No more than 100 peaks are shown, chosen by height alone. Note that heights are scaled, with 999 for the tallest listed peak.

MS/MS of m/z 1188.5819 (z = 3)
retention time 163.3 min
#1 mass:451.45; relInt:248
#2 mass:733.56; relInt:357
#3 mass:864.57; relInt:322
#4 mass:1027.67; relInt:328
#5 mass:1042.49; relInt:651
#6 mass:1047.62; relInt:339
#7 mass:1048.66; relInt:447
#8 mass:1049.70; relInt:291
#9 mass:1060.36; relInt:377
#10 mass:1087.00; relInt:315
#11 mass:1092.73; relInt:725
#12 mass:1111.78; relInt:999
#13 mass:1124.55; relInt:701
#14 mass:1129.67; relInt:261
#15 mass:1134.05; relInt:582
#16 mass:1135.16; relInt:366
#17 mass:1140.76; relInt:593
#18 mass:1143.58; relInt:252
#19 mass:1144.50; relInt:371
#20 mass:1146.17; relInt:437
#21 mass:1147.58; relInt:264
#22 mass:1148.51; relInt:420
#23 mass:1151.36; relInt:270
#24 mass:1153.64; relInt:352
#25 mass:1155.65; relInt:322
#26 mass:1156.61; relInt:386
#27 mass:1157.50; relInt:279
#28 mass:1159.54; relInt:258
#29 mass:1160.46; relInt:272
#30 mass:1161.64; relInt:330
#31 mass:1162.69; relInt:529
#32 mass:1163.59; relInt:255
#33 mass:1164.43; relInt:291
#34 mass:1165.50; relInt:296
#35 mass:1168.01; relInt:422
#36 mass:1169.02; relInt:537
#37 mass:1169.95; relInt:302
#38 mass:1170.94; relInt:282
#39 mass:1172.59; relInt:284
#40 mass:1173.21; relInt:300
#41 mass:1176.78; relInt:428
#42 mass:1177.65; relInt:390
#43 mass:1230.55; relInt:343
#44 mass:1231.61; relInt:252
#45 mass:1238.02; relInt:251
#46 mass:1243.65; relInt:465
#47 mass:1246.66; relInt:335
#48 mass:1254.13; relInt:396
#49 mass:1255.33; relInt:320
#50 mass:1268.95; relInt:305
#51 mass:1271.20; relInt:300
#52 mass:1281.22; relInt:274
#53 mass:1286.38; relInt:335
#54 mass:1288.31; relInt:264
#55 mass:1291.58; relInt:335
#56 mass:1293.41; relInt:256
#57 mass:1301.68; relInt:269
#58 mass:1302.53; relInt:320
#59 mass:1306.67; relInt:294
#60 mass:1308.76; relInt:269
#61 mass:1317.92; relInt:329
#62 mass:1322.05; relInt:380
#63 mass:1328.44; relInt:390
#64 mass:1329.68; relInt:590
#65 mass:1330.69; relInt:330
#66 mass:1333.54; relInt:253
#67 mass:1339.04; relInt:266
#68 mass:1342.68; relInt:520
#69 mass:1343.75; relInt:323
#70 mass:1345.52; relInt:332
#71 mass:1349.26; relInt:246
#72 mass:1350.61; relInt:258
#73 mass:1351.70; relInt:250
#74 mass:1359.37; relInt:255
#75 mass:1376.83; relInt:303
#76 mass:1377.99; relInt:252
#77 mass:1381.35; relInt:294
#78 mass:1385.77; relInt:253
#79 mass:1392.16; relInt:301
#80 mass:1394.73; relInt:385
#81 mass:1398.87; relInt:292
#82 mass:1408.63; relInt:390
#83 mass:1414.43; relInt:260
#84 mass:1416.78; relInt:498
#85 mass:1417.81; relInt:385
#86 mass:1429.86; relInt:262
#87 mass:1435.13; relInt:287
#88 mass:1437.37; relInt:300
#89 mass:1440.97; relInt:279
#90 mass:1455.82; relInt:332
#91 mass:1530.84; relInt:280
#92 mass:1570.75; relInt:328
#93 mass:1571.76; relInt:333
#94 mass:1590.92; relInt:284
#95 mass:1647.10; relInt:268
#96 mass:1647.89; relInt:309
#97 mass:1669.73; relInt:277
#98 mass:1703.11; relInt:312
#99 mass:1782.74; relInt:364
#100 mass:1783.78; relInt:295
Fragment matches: y9 1143.58; y10 +S 1230.55; y11 +A 1301.68; y12 +D 1416.78; y19^2+ 1111.78; y22^2+ +SEV 1268.95; y23^2+ +Y 1350.61; b4 733.56; b5 +M 864.57; b6 +Y 1027.67; b8 +SE 1243.65; b9 +V 1342.68; b10 +L 1455.82; b11 +D 1570.75; b12 +V 1669.73; b18^2+ 1168.01; b26^2+ 1647.10; y10 isotope 1231.61; b9 isotope 1343.75; y12 isotope 1417.81; b11 isotope 1571.76
Top candidate: (tmtpro)-SLIDMYSEVLDVLSDYDASYNTQDHLPR - 0.90
PTMs: a TMTpro tag on the N-terminus | Calculated monoisotopic mass: 3562.7098 Da | Share of listed intensity explained: 22% | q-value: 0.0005 | Source protein: Dynamin-like GTPase OPA1, mitochondrial (OPA1, O60313) | Protein positions: 263-290

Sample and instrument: The sample was prepared from Homo sapiens. Digest: trypsin. Acquired on Orbitrap Fusion Lumos with CID. Fragment tolerance: 0.5 m/z.